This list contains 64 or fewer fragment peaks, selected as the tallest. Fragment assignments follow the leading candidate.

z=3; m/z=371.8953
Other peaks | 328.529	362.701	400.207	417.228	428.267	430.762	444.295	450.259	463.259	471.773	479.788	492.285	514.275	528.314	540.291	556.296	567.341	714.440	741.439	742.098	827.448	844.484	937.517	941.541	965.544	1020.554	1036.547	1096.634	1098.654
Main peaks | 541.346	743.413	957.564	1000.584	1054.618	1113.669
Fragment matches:
mz,ion
400.21,b3-NH3
417.23,b3
430.76,y7++
444.30,y4
541.35,y5
556.30,b4-NH3
957.56,y8
965.54,b8-NH3
1113.67,p
Match: RPYRPGVRL (confidence 0.99)
Mods: none
Formula: C50H84N18O11
Explained intensity: 50%
Cleavages seen: 5 of 8
Source protein: D-aspartate oxidase (DDO, Q99489)
Location: 278-286
Observed mass: 1112.664 Da

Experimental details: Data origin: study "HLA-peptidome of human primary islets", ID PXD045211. Organism: Homo sapiens. The workflow contained no protease digestion step. Spectra were acquired on timsTOF SCP.